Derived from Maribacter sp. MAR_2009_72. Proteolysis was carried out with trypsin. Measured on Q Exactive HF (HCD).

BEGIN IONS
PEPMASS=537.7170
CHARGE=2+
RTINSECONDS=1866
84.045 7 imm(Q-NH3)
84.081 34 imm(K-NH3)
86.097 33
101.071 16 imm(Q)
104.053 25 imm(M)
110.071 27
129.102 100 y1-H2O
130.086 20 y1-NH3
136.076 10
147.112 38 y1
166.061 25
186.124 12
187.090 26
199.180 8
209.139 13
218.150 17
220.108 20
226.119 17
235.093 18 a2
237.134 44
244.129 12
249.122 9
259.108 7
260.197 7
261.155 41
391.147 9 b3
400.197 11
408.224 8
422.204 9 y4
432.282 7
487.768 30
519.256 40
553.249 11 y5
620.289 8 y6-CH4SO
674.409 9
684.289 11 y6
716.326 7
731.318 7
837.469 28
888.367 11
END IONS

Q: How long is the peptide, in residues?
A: Peptide length = 9 residues.

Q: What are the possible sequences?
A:
  MMQMMGAM[+15.9949]K: 85%
  MMQMM[+15.9949]GAMK: 10%
Likely also present: VHYLETALK (2+), giving b2 237.134, y2 260.197, b3 400.197, y4 432.282, y6 674.409, y7 837.469